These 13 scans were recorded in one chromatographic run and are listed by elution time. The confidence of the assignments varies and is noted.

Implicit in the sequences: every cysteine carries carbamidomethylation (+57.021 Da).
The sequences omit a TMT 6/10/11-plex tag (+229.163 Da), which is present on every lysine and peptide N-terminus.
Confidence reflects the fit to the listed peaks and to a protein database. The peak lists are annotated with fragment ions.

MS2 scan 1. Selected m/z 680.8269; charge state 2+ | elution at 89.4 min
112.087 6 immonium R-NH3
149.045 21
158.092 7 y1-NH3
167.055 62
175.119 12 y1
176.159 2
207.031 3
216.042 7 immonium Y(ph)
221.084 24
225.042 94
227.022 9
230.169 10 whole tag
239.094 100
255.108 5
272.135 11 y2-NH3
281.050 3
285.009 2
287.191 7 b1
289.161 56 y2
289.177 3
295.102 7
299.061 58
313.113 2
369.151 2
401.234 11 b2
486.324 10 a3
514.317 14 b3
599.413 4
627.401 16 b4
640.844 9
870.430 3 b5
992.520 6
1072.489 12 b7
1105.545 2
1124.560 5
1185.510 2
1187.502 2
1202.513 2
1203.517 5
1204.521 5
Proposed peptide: GNLIY[Phospho]SDNR [confident, 99%]
Error: +0.4 ppm | Backbone bonds with an ion: 7 of 8 | Protein: Glutamate receptor ionotropic, NMDA 2A (Grin2a, P35436) | Location: 939-947 | Organism: Mus musculus | Observed mass: 1359.639 Da

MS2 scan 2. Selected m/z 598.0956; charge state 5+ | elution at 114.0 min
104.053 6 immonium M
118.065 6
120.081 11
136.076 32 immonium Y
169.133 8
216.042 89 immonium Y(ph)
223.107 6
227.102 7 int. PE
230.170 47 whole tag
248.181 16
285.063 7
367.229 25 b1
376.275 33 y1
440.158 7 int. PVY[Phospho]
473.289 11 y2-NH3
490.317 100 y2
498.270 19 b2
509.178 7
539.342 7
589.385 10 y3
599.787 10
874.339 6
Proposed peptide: HMLGEDDYTRPPEPVY[Phospho]STVNK [possible, 40%]; else HMLGEDDY[Phospho]TRPPEPVYSTVNK [unlikely, 35%]; else HMLGEDDYT[Phospho]RPPEPVYSTVNK [unlikely, 5%]; else HMLGEDDYTRPPEPVYS[Phospho]TVNK [unlikely, 5%]; else something unlisted [unlikely, 15%]
Positional isomers that this scan does not fully resolve.
Protein: Disks large homolog 2 (Dlg2, Q91XM9) | Location: 333-353 | Organism: Mus musculus | Observed mass: 2985.442 Da

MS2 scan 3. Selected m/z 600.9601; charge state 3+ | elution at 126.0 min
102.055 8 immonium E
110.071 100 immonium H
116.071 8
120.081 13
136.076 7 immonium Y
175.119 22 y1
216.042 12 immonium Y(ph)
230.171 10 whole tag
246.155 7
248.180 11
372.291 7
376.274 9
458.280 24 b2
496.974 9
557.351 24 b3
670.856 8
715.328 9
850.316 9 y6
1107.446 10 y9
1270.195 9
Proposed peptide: DIVHSGLAY[Phospho]TMER [probable, 85%]; else something unlisted [unlikely, 15%]
Error: +5.8 ppm | Backbone bonds with an ion: 5 of 12 | Protein: Glutamate dehydrogenase 1, mitochondrial (Glud1, P26443) | Location: 504-516 | Organism: Mus musculus | Observed mass: 1799.858 Da

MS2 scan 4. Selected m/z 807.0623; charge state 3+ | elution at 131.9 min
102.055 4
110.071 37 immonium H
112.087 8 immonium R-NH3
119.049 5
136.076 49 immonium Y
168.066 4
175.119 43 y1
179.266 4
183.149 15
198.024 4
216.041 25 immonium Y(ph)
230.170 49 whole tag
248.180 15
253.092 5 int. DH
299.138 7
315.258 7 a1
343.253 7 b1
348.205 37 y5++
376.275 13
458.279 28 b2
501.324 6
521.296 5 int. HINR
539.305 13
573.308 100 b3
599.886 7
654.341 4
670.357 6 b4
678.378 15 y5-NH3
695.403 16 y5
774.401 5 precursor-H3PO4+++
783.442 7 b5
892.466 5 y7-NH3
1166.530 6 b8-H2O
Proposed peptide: IDDPIY[Phospho]GTYYVDHINRR [likely, 65%]; else IDDPIYGTY[Phospho]YVDHINRR [unlikely, 10%]; else IDDPIYGTYY[Phospho]VDHINRR [unlikely, 10%]; else something unlisted [unlikely, 15%]
Positional isomers that this scan does not fully resolve.
Observed mass: 2418.165 Da

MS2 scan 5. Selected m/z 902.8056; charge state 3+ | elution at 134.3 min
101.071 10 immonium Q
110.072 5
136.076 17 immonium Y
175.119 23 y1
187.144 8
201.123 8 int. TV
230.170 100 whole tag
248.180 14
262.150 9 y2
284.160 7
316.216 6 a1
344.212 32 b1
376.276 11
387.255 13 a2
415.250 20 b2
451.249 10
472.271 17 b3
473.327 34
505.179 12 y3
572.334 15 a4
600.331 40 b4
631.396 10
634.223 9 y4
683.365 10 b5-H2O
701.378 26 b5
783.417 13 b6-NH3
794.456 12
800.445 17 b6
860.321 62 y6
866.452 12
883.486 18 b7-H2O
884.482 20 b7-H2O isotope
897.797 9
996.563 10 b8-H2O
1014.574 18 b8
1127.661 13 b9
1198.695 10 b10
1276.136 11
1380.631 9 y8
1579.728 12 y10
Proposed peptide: NAGQTVTIIAQYKPEEY[Phospho]SR [confident, 99%]
Error: +4.4 ppm | Backbone bonds with an ion: 15 of 18 | Protein: Disks large homolog 4 (Dlg4, Q62108) | Location: 381-399 | Organism: Mus musculus | Observed mass: 2705.395 Da

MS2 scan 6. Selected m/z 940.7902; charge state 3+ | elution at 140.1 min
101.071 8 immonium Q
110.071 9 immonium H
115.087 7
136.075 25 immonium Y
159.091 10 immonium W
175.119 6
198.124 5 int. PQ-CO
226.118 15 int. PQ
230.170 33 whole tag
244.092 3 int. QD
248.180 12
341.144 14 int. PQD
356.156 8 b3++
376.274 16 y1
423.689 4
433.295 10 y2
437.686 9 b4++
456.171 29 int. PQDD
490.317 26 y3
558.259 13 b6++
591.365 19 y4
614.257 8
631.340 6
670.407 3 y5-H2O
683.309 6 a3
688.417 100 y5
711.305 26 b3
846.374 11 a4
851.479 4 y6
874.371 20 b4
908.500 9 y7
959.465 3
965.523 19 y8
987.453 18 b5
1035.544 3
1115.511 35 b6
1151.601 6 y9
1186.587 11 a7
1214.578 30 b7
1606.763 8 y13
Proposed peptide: TY[Phospho]HYLQVPQDDWGGYPTGGK [probable, 95%]
Error: +4.5 ppm | Backbone bonds with an ion: 14 of 19 | Protein: Disks large-associated protein 3 (Dlgap3, Q6PFD5) | Location: 362-381 | Organism: Mus musculus | Observed mass: 2819.349 Da

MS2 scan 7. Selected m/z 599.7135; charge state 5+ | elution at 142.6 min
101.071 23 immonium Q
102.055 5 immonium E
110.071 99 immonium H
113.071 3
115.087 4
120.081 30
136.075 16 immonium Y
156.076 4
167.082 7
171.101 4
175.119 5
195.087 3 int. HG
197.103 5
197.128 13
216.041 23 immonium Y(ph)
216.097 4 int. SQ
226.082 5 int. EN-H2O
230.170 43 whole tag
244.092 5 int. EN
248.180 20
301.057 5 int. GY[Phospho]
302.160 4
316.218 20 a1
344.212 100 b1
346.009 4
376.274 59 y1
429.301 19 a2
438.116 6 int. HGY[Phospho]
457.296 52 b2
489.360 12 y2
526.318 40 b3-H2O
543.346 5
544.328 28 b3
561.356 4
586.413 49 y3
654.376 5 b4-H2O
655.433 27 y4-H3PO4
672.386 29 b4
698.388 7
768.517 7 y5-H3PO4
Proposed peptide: NLSQIENVHGY[Phospho]VLQSHIS[Phospho]PLK [likely, 75%]; else NLSQIENVHGYVLQS[Phospho]HIS[Phospho]PLK [unlikely, 15%]
Positional isomers that this scan does not fully resolve.
Protein: Disks large homolog 2 (Dlg2, Q91XM9) | Location: 48-68 | Organism: Mus musculus | Observed mass: 2993.531 Da

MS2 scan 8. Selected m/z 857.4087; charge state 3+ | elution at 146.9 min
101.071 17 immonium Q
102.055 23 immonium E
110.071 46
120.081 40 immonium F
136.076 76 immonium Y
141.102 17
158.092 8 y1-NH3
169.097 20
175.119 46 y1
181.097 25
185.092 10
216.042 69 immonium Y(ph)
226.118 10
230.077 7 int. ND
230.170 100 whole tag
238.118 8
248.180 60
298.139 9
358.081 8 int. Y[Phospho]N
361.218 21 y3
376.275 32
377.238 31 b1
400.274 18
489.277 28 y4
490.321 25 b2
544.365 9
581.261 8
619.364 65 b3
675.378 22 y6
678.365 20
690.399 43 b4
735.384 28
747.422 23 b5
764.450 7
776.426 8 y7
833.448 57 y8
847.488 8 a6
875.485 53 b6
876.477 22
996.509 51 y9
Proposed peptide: FIEAGQY[Phospho]NDNLYGTSVQSVR [confident, 98%]
Error: -0.4 ppm | Backbone bonds with an ion: 13 of 19 | Protein: Disks large homolog 2 (Dlg2, Q91XM9) | Location: 726-745 | Organism: Mus musculus | Observed mass: 2569.204 Da

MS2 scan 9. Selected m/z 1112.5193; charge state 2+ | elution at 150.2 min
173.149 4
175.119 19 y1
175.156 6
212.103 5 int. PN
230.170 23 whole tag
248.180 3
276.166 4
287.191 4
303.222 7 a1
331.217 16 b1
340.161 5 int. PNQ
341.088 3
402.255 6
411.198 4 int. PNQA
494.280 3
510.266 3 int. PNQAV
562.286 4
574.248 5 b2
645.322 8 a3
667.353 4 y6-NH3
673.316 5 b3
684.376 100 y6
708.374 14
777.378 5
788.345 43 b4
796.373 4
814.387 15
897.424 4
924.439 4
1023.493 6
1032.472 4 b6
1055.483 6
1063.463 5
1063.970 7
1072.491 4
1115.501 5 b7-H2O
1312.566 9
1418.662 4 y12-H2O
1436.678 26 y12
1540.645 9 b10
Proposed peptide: TY[Phospho]VDPFTYEDPNQAVR [probable, 90%]
Error: +6.8 ppm | Backbone bonds with an ion: 7 of 15 | Protein: Ephrin type-A receptor 4 (Epha4, Q03137) | Location: 595-610 | Organism: Mus musculus | Observed mass: 2223.024 Da

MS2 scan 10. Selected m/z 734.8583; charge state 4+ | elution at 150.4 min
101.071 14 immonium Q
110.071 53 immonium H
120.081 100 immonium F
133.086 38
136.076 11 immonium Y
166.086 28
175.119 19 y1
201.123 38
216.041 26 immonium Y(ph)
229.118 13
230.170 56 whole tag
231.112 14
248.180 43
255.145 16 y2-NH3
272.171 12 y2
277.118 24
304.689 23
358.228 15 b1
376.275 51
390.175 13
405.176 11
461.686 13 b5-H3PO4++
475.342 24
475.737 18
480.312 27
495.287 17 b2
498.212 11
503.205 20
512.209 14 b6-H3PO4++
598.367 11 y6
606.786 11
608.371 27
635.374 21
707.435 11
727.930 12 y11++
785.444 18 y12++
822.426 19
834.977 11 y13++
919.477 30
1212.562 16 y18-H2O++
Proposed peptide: QHS[Phospho]Y[Phospho]DTFVDLQKEEAALAPR [probable, 90%]; else QHSY[Phospho]DT[Phospho]FVDLQKEEAALAPR [unlikely, 5%]
Positional isomers that this scan does not fully resolve.
Error: +4.0 ppm | Backbone bonds with an ion: 8 of 19 | Protein: Glutamate receptor ionotropic, NMDA 2B (Grin2b, Q01097) | Location: 1301-1320 | Organism: Mus musculus | Observed mass: 2935.404 Da

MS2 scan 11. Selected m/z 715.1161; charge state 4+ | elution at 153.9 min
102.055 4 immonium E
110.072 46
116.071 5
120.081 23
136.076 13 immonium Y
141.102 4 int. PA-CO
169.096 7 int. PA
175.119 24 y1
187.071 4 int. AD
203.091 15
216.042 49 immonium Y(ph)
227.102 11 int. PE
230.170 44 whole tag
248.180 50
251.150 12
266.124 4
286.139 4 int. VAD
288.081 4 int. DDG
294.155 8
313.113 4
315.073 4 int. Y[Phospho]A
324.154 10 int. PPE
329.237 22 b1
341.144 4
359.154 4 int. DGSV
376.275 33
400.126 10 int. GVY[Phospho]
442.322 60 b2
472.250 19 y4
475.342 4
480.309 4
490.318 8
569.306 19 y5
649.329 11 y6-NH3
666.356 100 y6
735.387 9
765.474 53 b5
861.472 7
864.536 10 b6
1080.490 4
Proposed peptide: VLPPEVADGSVVDDGVY[Phospho]AVPPPAER [probable, 90%]
Error: +7.1 ppm | Backbone bonds with an ion: 8 of 24 | Protein: Breast cancer anti-estrogen resistance protein 1 (Bcar1, Q61140) | Location: 398-422 | Organism: Mus musculus | Observed mass: 2856.435 Da

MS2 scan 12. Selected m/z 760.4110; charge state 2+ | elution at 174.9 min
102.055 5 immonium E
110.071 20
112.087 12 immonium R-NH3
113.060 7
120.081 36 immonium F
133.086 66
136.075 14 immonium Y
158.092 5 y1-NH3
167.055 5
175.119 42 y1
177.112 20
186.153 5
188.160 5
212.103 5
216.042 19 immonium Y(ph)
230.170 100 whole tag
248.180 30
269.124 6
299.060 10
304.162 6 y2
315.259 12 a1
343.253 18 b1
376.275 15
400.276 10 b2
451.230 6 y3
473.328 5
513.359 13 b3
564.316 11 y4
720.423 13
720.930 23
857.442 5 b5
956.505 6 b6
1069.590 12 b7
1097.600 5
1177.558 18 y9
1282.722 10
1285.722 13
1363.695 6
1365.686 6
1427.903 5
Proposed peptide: LGIY[Phospho]TVLFER [confident, 99%]
Error: +1.6 ppm | Backbone bonds with an ion: 8 of 9 | Protein: Mitochondrial 2-oxoglutarate/malate carrier protein (Slc25a11, Q9CR62) | Location: 99-108 | Organism: Mus musculus | Observed mass: 1518.807 Da

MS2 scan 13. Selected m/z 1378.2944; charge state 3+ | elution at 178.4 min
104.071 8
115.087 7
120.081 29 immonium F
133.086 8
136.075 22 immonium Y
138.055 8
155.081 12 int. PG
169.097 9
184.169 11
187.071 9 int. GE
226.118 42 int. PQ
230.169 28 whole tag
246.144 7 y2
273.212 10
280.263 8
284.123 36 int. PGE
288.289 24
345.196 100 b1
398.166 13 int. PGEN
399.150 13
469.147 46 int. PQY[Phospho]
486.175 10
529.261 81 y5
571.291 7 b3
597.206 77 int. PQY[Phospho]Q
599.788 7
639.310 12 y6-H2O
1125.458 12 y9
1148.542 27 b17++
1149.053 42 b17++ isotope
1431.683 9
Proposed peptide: DPEERPTFEYLQGFLEDYFTATEPQY[Phospho]QPGENL [possible, 50%]; else something unlisted [possible, 50%]
Observed mass: 4131.861 Da

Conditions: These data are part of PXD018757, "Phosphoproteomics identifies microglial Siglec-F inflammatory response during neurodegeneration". Species sampled: Mus musculus. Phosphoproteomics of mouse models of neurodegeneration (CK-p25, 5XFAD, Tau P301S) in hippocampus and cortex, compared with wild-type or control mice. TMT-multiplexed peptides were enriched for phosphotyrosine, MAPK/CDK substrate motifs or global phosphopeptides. Sample conditions: method: TMT labelled, phosphopeptide enrichment, LC-MS/MS; extract: phosphotyrosine enrichment. Cleavage enzyme: trypsin. MS/MS fragmentation: HCD.